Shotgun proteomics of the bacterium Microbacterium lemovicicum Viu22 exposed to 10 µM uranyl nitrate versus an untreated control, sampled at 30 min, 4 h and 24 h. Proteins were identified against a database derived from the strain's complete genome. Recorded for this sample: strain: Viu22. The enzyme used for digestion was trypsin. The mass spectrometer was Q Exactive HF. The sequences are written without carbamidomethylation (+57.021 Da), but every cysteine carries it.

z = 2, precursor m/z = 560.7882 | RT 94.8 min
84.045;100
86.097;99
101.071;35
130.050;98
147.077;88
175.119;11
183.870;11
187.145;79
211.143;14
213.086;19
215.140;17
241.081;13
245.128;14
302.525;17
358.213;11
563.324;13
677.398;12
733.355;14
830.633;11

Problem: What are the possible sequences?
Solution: FPLYPDLQQ
P(correct): 98%

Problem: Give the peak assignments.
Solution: Q-NH3 immonium 84.05 | L/I immonium 86.10 | Q immonium 101.07 | y(1)-NH3 130.05 | y(1) 147.08 | internal PL 211.14 | internal PD 213.09 | b(2) 245.13 | b(3) 358.21 | b(6) 733.36

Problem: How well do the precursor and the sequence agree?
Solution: A theoretical m/z of 560.7873 puts the error at +1.6 ppm.